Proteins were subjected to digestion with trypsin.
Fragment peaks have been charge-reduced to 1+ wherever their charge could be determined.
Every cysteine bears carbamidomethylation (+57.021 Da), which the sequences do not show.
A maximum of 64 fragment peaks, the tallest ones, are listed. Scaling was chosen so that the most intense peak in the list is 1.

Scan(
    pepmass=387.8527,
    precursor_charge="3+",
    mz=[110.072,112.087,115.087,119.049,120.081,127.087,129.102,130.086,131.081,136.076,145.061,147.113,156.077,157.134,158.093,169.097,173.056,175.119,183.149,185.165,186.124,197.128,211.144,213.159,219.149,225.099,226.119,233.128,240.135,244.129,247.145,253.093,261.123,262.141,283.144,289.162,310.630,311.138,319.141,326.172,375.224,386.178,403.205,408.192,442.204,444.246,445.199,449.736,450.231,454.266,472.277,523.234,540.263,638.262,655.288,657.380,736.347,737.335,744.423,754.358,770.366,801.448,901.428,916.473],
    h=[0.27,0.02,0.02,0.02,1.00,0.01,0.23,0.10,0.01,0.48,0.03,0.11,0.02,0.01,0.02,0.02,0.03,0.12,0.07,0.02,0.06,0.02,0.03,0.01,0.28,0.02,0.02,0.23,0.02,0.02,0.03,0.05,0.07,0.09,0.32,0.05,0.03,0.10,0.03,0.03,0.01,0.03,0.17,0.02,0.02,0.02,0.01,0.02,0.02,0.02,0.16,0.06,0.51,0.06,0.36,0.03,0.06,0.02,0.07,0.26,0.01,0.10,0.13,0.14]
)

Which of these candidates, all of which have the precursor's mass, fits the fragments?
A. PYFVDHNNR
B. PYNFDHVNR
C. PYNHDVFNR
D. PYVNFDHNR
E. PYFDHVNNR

A
b and y ions matched in the spectrum: 9 for A, 4 for B, 4 for C, 4 for D and 7 for E.

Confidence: confident, 99%
Assignments:
immonium H 110.072
immonium R-NH3 112.087
immonium F 120.081
immonium Y 136.076
y1-NH3+ 158.093
y1+ 175.119
int. FV-CO 219.149
int. DH-CO 225.099
a2+ 233.128
int. FV 247.145
int. DH 253.093
b2+ 261.123
int. YF-CO 283.144
y2+ 289.162
int. YF 311.138
y5-H2O++ 319.141
y3-NH3+ 386.178
y3+ 403.205
b3+ 408.192
y4-NH3+ 523.234
y4+ 540.263
y5-NH3+ 638.262
y5+ 655.288
y6-H2O+ 736.347
y6-NH3+ 737.335
y6+ 754.358
y7+ 901.428